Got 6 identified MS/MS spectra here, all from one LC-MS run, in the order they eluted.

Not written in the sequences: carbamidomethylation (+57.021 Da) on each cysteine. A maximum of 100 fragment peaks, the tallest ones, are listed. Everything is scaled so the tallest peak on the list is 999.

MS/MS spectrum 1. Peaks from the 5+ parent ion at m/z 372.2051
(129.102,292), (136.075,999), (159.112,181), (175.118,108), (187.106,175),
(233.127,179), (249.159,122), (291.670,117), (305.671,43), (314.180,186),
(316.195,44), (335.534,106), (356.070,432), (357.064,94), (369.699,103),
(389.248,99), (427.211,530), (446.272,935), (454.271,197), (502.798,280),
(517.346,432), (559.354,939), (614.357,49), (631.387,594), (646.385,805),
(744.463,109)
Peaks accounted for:
129.102 → y1-H2O
136.075 → imm. Y
305.671 → b6²⁺
316.195 → y5²⁺
335.534 → y8³⁺
369.699 → b7²⁺
427.211 → b8²⁺
454.271 → y7²⁺
502.798 → y8²⁺
517.346 → y4
614.357 → y5-NH3
631.387 → y5
Assignment: SKGHSLQDPYLNTLRK
Assignment confidence: highly likely, 90%
Modified residues: none; Intensity explained: 45%; Cleavages seen: 6 of 15; Organism: Pseudomonas putida

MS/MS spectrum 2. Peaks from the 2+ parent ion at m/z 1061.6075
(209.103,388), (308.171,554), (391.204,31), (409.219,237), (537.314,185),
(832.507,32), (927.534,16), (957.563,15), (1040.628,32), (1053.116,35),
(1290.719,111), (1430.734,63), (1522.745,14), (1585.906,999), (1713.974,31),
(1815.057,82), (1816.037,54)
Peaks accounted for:
209.103 → b2
308.171 → b3
391.204 → b4-H2O
409.219 → b4
537.314 → b5
832.507 → b8
927.534 → y10
957.563 → y19²⁺
1040.628 → y11
1290.719 → y13
1585.906 → y16
1815.057 → y18
Assignment: AHVTKPVVSYIAGVTAPAGKR
Assignment confidence: highly likely, 90%
Modified residues: none; Intensity explained: 93%; Cleavages seen: 7 of 20; Organism: Pseudomonas putida

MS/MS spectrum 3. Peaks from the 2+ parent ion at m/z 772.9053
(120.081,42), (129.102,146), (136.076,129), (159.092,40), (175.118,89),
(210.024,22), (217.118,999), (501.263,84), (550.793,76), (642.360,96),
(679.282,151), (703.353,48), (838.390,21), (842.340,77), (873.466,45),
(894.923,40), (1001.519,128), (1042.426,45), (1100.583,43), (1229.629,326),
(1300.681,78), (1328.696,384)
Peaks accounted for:
120.081 → imm. F
217.118 → y2
501.263 → b9²⁺
550.793 → b10²⁺
703.353 → b6
873.466 → b8
1001.519 → b9
1100.583 → b10
1229.629 → b11
1328.696 → b12
Assignment: GFQRVDGLQVEVPT
Assignment confidence: highly likely, 90%
Modified residues: none; Intensity explained: 70%; Cleavages seen: 6 of 13; Organism: Pseudomonas putida

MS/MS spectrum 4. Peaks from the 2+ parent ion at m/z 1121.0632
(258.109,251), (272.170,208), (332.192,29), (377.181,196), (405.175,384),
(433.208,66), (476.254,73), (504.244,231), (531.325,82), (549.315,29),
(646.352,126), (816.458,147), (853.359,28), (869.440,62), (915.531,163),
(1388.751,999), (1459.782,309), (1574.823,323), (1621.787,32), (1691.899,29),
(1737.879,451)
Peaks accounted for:
258.109 → b3
332.192 → y4
377.181 → a4
405.175 → b4
433.208 → internal DAFV
504.244 → b5
531.325 → y6
646.352 → y7
816.458 → y9
869.440 → y17²⁺
915.531 → y10
1388.751 → y14
1459.782 → y15
1574.823 → y16
1737.879 → y17
Assignment: ADAFVYDAPYNVVAVDKAGAGK
Assignment confidence: almost certain, 99%
Modified residues: none; Intensity explained: 91%; Cleavages seen: 11 of 21; Organism: Pseudomonas putida

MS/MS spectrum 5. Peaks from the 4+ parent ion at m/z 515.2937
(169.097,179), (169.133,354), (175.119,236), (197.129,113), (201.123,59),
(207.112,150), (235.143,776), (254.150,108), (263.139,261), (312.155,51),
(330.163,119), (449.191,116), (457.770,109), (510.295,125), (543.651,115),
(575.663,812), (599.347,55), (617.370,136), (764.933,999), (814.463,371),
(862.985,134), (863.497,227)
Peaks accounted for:
169.097 → internal AP
169.133 → internal PV-CO
175.119 → y1
197.129 → internal PV
235.143 → a2
254.150 → internal PVG
263.139 → b2
510.295 → y13³⁺
575.663 → y15³⁺
599.347 → y16³⁺
617.370 → y10²⁺
764.933 → y13²⁺
814.463 → y14²⁺
862.985 → y15²⁺
Assignment: VYAPVGTHETLLAYLVRR
Assignment confidence: highly likely, 90%
Modified residues: none; Intensity explained: 83%; Cleavages seen: 6 of 17; Organism: Pseudomonas putida

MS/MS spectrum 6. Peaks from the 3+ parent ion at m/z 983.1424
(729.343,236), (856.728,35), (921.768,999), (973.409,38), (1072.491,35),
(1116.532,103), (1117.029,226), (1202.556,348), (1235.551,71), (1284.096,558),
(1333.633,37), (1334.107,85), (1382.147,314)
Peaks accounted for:
729.343 → y6
921.768 → y23³⁺
973.409 → y8
1072.491 → y9
1116.532 → y18²⁺
1117.029 → y18²⁺ iso1
1202.556 → y20²⁺
1235.551 → y10
1284.096 → y21²⁺
1333.633 → y22²⁺
1382.147 → y23²⁺
Assignment: ALPVYGDGQQIRDWLYVEDHCSGIR
Assignment confidence: highly likely, 90%
Modified residues: only the fixed ones; Intensity explained: 96%; Cleavages seen: 9 of 24; Organism: Pseudomonas putida

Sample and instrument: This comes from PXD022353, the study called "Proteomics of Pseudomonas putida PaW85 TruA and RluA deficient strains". Sample species: Pseudomonas putida KT2440. Conditions of this sample: strain: PaW85 (KT2440 isogenic); material: whole cells; genotype: truA deletion; medium: M9 glucose + casamino acids; time: mid-log phase. For digestion, trypsin was used. Spectrometer: LTQ Orbitrap XL.